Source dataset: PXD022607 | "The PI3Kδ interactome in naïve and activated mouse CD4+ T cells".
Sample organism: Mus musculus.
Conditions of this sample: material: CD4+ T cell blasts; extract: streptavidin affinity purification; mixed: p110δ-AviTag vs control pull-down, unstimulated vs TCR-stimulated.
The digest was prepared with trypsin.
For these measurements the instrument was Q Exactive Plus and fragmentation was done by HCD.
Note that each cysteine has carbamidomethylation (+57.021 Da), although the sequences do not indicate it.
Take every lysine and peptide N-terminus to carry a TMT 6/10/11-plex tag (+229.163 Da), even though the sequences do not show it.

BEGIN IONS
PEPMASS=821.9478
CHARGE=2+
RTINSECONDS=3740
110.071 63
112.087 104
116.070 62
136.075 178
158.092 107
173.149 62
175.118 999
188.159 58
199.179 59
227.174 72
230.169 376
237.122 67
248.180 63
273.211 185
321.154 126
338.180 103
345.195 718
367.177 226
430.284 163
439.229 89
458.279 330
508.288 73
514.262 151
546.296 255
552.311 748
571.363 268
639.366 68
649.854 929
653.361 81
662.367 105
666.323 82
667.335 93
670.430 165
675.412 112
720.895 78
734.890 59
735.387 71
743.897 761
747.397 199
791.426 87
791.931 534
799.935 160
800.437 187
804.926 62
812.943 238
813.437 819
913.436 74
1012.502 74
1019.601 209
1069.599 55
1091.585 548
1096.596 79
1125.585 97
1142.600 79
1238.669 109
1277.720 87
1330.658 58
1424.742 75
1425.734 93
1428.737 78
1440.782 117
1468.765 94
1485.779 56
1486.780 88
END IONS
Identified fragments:
y1 175.118
y2 338.180
y3 439.229
y4 552.311
y11²⁺ 649.854
b1 345.195
b2 458.279
b3 571.363
b4 670.430
b8 1091.585
b11 1468.765
y1-NH3 158.092
y2-NH3 321.154
a2 430.284
a11 1440.782
parent-H2O²⁺ 812.943
parent-NH3²⁺ 813.437
internal II-CO 199.179
internal II 227.174
imm R-NH3 112.087
imm Y 136.075
intact tag 230.169
Match: DIIVIGNDITYR with a sodium ion in place of a proton (+21.982 Da) (unlocalised)
Posterior probability: 90%
Competing matches: none close
Source protein: Acetyl-CoA carboxylase 1 (Acaca, Q5SWU9) | Organism: Mus musculus